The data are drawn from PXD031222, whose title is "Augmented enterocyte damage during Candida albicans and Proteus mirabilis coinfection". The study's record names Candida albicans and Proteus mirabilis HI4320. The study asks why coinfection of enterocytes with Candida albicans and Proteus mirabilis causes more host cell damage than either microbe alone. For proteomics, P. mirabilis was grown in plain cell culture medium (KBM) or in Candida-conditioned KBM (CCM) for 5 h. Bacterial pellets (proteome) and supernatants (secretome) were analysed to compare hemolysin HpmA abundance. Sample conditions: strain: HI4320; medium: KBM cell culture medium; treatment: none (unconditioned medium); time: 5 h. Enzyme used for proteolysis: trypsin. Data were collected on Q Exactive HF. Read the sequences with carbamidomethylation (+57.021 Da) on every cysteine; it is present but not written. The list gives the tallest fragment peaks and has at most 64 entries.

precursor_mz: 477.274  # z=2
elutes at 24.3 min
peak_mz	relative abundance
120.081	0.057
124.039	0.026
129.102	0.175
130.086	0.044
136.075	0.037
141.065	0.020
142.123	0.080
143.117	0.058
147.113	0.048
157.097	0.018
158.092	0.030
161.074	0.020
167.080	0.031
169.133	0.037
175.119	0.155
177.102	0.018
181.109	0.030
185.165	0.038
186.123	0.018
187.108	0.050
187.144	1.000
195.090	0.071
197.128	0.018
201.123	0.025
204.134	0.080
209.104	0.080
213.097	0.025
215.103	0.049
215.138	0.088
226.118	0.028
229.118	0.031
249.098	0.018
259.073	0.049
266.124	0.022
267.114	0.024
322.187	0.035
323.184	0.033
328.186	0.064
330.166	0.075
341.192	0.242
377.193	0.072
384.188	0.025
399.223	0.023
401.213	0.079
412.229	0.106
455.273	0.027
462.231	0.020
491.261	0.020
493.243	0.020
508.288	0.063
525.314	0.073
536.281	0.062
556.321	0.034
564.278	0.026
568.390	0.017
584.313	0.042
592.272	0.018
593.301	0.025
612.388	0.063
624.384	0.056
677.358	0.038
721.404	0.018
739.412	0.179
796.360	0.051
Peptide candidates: {"TIDVLAHGK": "99%"}
Mods: none
Monoisotopic mass: 952.5342 Da
Intensity explained: 65%
Bonds covered: 7 of 8
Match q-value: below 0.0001
Order not shown by the fragments: T1-I2
Peaks accounted for:
- y1-H2O, 129.10
- y1-NH3, 130.09
- y1, 147.11
- internal AH-CO, 181.11
- y2-H2O, 186.12
- y2-NH3, 187.11
- a2, 187.14
- b2-H2O, 197.13
- internal ID-CO, 201.12
- y2, 204.13
- internal AH, 209.10
- internal DV, 215.10
- b2, 215.14
- internal ID, 229.12
- internal AHG, 266.12
- internal LAH, 322.19
- y3-H2O, 323.18
- internal IDV, 328.19
- b3, 330.17
- y3, 341.19
- internal DVLA, 399.22
- y4, 412.23
- y5-NH3, 508.29
- y5, 525.31
- y6, 624.38
- y7-H2O, 721.40
- y7, 739.41